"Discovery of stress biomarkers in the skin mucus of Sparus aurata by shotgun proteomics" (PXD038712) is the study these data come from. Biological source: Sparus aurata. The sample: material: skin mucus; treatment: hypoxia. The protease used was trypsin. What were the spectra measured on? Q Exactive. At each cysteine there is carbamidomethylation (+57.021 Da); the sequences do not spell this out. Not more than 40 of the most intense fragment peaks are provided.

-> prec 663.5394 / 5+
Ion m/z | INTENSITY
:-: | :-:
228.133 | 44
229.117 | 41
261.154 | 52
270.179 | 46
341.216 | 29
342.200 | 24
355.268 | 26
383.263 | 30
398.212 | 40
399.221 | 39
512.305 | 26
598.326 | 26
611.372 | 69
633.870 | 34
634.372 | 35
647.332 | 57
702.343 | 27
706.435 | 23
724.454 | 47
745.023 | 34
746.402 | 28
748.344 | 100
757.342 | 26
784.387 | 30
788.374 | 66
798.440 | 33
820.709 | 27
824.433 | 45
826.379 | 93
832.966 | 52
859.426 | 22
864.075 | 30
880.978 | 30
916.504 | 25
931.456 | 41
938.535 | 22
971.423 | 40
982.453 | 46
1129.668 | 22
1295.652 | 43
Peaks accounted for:
| m/z | ion |
|---|---|
| 261.154 | y2 |
| 398.212 | y3 |
| 598.326 | y5 |
| 784.387 | y7 |
| 931.456 | y8 |
| 748.344 | y13^2+ |
| 745.023 | y19^3+ |
| 826.379 | y21^3+ |
| 864.075 | y22^3+ |
| 270.179 | b3 |
| 383.263 | b4 |
| 611.372 | b6 |
| 724.454 | b7 |
| 355.268 | a4 |
| 229.117 | int LD |
| 342.200 | int ILD |
| 399.221 | int GILD |
Candidate sequences:
#1 LVGILDILDEENRLPQPSDQHFADTVHNK (confidence 90%)
Mods: none; Molecular formula: C145H229N41O48; Theoretical neutral mass: 3312.6739 Da; Error: -4.0 ppm; Matched intensity: 49%; Organism: Sparus aurata